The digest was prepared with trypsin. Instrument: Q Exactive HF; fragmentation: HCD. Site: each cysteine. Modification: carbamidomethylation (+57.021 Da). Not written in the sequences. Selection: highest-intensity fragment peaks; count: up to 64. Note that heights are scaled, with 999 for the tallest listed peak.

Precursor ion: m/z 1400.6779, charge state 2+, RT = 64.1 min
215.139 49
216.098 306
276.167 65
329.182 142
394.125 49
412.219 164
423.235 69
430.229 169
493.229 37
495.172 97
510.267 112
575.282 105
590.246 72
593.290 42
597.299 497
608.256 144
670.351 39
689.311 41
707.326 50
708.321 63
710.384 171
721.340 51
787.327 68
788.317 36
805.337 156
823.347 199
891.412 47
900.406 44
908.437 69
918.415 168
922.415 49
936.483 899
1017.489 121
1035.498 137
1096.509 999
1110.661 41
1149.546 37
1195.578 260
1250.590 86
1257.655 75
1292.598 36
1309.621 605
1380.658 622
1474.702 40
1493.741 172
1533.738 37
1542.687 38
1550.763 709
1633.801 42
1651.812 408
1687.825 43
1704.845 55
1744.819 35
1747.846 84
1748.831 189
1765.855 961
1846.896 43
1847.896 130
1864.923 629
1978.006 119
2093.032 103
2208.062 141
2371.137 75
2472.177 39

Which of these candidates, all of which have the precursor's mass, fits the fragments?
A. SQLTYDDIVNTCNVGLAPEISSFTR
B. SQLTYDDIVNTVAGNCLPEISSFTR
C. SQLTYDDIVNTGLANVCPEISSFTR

Candidate C, SQLTYDDIVNTGLANVCPEISSFTR.

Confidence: 0.99
Ion assignments: 1096.509 (y9+), 1765.855 (y16+), 936.483 (y8+), 1550.763 (y14+), 1864.923 (y17+), 1380.658 (y12+), 1309.621 (y11+), 597.299 (y5+), 1651.812 (y15+), 216.098 (b2+), 1195.578 (y10+), 823.347 (b7+), 1748.831 (y16-NH3+), 1493.741 (y13+), 710.384 (y6+), 430.229 (b4+), 918.415 (b8-H2O+), 412.219 (b4-H2O+), 805.337 (b7-H2O+), 329.182 (b3+), 2208.062 (y20+), 1035.498 (b9+), 1847.896 (y17-NH3+), 1017.489 (b9-H2O+), 1978.006 (y18+), 510.267 (y4+), 575.282 (b5-H2O+), 2093.032 (y19+), 495.172 (int. TYDD), 1250.590 (b11+), 1747.846 (y16-H2O+), 2371.137 (y21+), 423.235 (y3+), 276.167 (y2+), 708.321 (b6+), 1704.845 (b16+), 215.139 (int. LT), 394.125 (int. YDD), 1687.825 (b16-NH3+), 1633.801 (y15-H2O+), 593.290 (b5+), 1474.702 (b14-NH3+), 2472.177 (y22+), 493.229 (int. LTYD), 1533.738 (y14-NH3+), 1149.546 (b10+), 1292.598 (y11-NH3+)